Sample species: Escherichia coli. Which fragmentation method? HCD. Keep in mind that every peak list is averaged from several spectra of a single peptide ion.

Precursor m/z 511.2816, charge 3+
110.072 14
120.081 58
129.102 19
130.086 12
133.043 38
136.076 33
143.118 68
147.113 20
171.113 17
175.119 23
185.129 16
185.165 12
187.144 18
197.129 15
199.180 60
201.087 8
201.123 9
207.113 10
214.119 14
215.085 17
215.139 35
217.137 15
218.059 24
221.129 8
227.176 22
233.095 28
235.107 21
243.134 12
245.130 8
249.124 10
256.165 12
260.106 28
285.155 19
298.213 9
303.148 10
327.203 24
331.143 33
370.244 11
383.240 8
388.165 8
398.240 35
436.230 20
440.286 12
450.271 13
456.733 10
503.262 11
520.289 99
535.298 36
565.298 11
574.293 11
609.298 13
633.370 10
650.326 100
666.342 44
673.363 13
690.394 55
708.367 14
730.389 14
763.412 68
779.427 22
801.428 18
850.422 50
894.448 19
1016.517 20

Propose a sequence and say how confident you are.
LLAAFSQASM(ox)IHVK
Confidence: 0.99

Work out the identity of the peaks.
immonium H (110.072); immonium F (120.081); y1-H2O+ (129.102); y1-NH3+ (130.086); y1+ (147.113); a2+ (199.180); b2+ (227.176); b3+ (298.213); y3+ (383.240); y8-NH3++ (456.733); y11-NH3++ (609.298); y6+ (730.389); y7+ (801.428); y9+ (1016.517)

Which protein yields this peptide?
Inducible lysine decarboxylase (cadA, P0A9H3), residues 368 to 381.

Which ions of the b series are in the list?
b2 and b3.

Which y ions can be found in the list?
y1, y3, y6, y7 and y9.

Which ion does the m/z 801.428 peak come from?
The peak at m/z 801.428 comes from y7+, that is, the last 7 residues (ASMIHVK), charge 1+.